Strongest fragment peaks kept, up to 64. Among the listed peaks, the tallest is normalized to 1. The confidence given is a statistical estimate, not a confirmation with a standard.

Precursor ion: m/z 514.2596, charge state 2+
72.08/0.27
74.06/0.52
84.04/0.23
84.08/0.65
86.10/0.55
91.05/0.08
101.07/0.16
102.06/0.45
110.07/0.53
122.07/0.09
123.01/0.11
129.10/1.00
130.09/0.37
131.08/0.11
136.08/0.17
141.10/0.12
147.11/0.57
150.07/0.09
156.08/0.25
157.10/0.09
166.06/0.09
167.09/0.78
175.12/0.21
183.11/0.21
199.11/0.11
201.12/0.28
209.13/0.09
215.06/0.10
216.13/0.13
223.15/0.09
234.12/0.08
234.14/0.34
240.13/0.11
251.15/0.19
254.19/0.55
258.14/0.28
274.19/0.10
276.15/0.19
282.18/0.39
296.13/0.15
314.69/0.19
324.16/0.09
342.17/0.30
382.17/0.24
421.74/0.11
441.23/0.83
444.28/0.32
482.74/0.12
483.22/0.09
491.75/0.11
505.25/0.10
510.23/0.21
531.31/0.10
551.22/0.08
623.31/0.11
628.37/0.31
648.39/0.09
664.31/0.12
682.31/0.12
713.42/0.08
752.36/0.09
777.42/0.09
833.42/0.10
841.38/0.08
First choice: H[Carbamidomethyl]TVDIEEK
Probability correct: 0.70
Alternative assignments: [Carbamidomethyl]-HTVDIEEK 0.15
Too few site-determining ions to place the modification firmly.
Measured neutral mass: 1026.505 Da
Interpreted peaks for the leading candidate: immonium V 72.08, immonium T 74.06, immonium E-H2O 84.04, immonium K-NH3 84.08, immonium L/I 86.10, immonium E 102.06, immonium H 110.07, y1-H2O 129.10, y1-NH3 130.09, y1 147.11, a1 167.09, y2-H2O 258.14, y2 276.15, b2 296.13, parent-H2O^2 505.25, b4 510.23, b5 623.31, b6 752.36, y7 833.42

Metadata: The sample was taken from Mus musculus. Experimental condition: genotype: wild type. The protein sample was treated with trypsin for digestion. The instrument in this experiment was Q Exactive Plus; ions were fragmented by HCD.